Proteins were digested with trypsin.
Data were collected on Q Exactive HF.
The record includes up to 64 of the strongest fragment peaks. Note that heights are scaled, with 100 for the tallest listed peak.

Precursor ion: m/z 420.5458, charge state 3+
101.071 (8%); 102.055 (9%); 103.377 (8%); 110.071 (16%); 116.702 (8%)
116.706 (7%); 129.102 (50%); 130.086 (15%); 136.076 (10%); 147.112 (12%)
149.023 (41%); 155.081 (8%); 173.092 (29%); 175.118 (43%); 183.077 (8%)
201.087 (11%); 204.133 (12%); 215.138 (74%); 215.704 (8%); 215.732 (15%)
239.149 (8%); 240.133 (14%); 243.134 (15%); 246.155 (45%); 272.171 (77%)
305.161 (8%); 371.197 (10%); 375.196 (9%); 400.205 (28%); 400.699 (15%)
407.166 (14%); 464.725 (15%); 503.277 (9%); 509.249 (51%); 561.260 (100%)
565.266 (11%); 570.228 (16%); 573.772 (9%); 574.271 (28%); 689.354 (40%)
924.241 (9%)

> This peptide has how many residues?
The peptide has 11 residues.

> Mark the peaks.
101.071 -> imm. Q, 102.055 -> imm. E, 173.092 -> int. EA-CO, 175.118 -> y1, 183.077 -> int. EA-H2O, 201.087 -> int. EA, 215.138 -> a2, 243.134 -> b2, 246.155 -> y2, 375.196 -> y3, 400.205 -> y7-H2O++, 400.699 -> y7-NH3++, 464.725 -> y8-H2O++, 509.249 -> y9++, 561.260 -> y5, 573.772 -> y10++, 689.354 -> y6

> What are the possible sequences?
LEAEQKGEEAR - 0.99

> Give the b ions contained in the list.
b2.

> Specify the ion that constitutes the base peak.
m/z 561.260 is identified as y5, representing the last 5 residues (GEEAR), charge 1+.

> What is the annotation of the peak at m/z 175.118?
The peak at m/z 175.118 is the ion y1, which here means the last residue (R), charge 1+.